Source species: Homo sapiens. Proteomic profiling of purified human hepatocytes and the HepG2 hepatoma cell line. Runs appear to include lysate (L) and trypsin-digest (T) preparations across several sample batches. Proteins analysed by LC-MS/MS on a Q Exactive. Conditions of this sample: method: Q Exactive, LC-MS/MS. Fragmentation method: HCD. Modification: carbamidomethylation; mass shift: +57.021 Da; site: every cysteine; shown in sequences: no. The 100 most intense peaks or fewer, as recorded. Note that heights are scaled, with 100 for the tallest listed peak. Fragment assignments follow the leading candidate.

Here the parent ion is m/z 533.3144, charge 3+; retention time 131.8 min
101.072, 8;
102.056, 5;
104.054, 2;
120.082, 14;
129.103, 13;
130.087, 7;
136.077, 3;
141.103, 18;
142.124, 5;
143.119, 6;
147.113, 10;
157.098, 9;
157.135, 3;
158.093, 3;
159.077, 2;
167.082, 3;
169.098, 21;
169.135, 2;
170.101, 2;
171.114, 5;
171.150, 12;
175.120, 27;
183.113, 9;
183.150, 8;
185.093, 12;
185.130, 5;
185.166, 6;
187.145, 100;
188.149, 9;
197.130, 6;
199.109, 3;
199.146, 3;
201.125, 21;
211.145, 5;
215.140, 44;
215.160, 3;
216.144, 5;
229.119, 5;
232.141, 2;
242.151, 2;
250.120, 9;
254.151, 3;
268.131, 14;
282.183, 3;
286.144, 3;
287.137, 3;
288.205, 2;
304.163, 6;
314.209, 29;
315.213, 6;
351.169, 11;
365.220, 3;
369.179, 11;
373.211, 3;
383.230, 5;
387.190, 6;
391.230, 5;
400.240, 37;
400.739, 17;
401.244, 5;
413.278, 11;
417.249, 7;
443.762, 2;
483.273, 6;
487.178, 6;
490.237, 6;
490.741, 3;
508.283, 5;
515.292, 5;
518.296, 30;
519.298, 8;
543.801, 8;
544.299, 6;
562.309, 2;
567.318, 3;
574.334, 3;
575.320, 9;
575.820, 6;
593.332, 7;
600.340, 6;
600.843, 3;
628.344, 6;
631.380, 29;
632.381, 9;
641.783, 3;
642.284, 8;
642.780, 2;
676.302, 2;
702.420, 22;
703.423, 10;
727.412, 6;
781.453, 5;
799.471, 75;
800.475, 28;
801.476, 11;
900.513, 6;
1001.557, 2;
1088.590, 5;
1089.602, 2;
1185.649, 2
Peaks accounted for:
y1: 175.120
y2: 304.163
y3: 417.249
y4: 518.296
y5: 631.380
y6: 702.420
y7(2+): 400.240
y8: 900.513
y9: 1001.557
y10: 1088.590
y11: 1185.649
y11(2+): 593.332
b2: 215.140
b3: 314.209
b4: 413.278
b8: 799.471
y1-NH3: 158.093
y2-NH3: 287.137
y7-H2O(2+): 391.230
b2-H2O: 197.130
b8-H2O: 781.453
a2: 187.145
int(PA-CO): 141.103
int(PS-CO): 157.098
int(AL-CO): 157.135
int(PS-H2O): 167.082
int(PA): 169.098
int(TP-CO): 171.114
int(VV-CO): 171.150
int(PS): 185.093
int(AL): 185.130
int(TP): 199.109
int(VV): 199.146
int(PAL): 282.183
int(VVPS): 383.230
int(PSTT): 387.190
imm E: 102.056
int(PA) M+1: 170.101
a2 M+1: 188.149
b2 M+1: 216.144
b3 M+1: 315.213
y7(2+) M+1: 400.739
y7(2+) M+2: 401.244
y4 M+1: 519.298
y5 M+1: 632.381
y6 M+1: 703.423
b8 M+1: 800.475
b8 M+2: 801.476
y10 M+1: 1089.602
Sequence: TIVVPSTTPALTIER
How sure: 99%
Mods: none
Molecular formula: C71H124N18O23
Theoretical neutral mass: 1596.9087 Da
Precursor mass error: +7.9 ppm
Backbone bonds with an ion: 13 of 14
Protein match: L-serine dehydratase/L-threonine deaminase (SDS, P20132)
Protein positions: 84-98
Protein's organism: Homo sapiens